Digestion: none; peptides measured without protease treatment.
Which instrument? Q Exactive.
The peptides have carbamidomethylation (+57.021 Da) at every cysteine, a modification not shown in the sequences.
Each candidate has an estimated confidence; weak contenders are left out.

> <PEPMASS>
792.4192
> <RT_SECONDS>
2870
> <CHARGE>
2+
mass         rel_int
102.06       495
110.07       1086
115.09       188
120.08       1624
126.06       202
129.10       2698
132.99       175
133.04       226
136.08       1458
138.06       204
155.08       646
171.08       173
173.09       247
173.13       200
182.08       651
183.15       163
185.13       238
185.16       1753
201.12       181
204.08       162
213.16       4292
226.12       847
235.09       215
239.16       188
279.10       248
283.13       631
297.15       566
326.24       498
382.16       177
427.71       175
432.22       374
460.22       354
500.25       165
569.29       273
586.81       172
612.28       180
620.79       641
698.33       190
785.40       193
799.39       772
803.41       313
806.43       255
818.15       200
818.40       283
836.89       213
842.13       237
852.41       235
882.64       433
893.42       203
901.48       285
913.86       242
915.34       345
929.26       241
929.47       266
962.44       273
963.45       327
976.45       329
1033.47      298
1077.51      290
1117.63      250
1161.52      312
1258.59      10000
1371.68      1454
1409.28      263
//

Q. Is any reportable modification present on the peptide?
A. No modification to report.

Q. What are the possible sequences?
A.
1) VILPGAAYTEKSATY (almost certain, 99%)

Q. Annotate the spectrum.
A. Imm-E 102.06, Imm-Y 136.08, internal PG 155.08, internal AT 173.09, y1 182.08, a2 185.16, b2 213.16, internal PGA 226.12, y2 283.13, internal PGAA 297.15, b3 326.24, internal PGAAY 460.22, y5 569.29, y12-H2O^2 620.79, y6 698.33, y7 799.39, y8 962.44, y9 1033.47, y12 1258.59, y13 1371.68

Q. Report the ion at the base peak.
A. The peak at m/z 1258.59 is y12: the last 12 residues (PGAAYTEKSATY), charge 1+.